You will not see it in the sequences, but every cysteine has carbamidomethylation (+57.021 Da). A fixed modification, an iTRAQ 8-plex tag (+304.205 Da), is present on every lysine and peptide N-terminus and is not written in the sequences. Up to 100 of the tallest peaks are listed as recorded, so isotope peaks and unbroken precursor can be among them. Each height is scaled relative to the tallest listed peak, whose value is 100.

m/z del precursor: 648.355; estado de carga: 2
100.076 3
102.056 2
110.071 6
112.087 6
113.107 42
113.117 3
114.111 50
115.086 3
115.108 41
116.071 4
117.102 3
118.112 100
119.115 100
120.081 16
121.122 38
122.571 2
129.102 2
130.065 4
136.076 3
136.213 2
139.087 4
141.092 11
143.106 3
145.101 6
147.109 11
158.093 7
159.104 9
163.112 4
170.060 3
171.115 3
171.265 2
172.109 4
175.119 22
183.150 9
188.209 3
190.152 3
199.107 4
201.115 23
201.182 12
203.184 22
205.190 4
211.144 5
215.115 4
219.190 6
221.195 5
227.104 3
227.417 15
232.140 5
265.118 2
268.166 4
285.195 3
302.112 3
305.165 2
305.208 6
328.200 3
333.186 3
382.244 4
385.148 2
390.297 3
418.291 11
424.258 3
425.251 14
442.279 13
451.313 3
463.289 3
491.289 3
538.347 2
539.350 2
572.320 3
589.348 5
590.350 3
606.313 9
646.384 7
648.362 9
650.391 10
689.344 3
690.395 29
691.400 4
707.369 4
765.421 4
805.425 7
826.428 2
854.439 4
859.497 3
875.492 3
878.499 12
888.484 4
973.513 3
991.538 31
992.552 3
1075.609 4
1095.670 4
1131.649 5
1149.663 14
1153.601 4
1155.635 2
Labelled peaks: imm(R-NH3) = 112.087, reporter = 113.107, reporter = 113.117, reporter = 114.111, reporter = 115.108, reporter = 117.102, reporter = 118.112, reporter = 119.115, reporter = 121.122, y1-NH3 = 158.093, y1 = 175.119, y2-NH3 = 215.115, y2 = 232.140, int PLG = 268.166, y3-NH3 = 328.200, y4-NH3 = 425.251, y4 = 442.279, b1 = 491.289, y5-NH3 = 572.320, y5 = 589.348, y5 isotope = 590.350, b2 = 606.313, p 2+ = 648.362, y6 = 690.395, y6 isotope = 691.400, b3 = 707.369, y7 = 805.425, b4 = 854.439
Best candidate: WDTFPLGR
Assignment confidence: 0.99
Chemical formula: C54[13C]7H90N15[15N]O15 | Bonds covered: 6 of 7 | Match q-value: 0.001 | Protein: LAS1 like ribosome biosis factor (LAS1L, A0A452EZV0) | Position in protein: 675-682 | Precursor neutral mass: 1294.695 Da | Order not fixed by the main ion series: P5-L6

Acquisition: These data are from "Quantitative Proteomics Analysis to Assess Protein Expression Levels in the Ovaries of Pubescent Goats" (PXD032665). In terms of species, the sample is from Capra hircus. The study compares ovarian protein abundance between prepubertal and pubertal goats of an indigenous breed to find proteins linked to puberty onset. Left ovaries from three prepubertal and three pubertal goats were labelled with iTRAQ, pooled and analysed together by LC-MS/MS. Conditions of this sample: strain: Anhui white goat; material: ovary; itraq mix: prepubertal and pubertal ovaries. enzyme=trypsin. Spectra were acquired on Q Exactive HF.